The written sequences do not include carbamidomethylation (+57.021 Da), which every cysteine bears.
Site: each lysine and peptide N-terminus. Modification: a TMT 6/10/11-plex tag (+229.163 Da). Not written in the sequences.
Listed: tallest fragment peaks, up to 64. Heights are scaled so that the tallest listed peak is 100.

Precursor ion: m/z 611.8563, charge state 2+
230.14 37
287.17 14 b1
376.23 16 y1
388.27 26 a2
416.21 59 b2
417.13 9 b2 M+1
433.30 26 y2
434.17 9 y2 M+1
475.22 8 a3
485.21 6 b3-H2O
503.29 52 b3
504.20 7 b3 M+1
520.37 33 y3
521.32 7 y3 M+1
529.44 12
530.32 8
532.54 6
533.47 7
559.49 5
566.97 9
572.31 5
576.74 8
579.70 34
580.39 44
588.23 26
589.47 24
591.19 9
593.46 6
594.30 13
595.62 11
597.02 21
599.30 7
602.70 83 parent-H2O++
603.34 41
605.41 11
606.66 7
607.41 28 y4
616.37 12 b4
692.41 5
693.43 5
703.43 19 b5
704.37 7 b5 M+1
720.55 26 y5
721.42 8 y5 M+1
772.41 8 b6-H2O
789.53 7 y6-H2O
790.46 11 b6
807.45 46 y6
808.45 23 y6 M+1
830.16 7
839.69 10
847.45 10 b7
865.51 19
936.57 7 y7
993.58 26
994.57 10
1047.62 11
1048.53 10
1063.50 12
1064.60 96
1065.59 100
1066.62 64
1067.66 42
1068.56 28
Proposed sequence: GESLSSGK
Conf.: confident
Close rivals: none
Formula: C46[13C]8H93N11[15N]2O18
Mass error: +0.8 ppm
Taxon: Homo sapiens
Precursor neutral mass: 1221.698 Da

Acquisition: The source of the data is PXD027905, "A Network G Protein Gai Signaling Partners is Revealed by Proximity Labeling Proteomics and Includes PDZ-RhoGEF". The sample derives from Homo sapiens. Reduction with DTT, chloroacetamide alkylation, trypsin digestion, C18 desalting, TMT10plex labeling, pooled, high-pH reversed-phase fractionation into 8 fractions; nano-LC C18 50 cm, Orbitrap Fusion, multinotch SPS-MS3 quantitation. The proteins underwent trypsin digestion. Precursors were fragmented using CID; instrument: Orbitrap Fusion. MS2 resolution: low (0.5 m/z tolerance).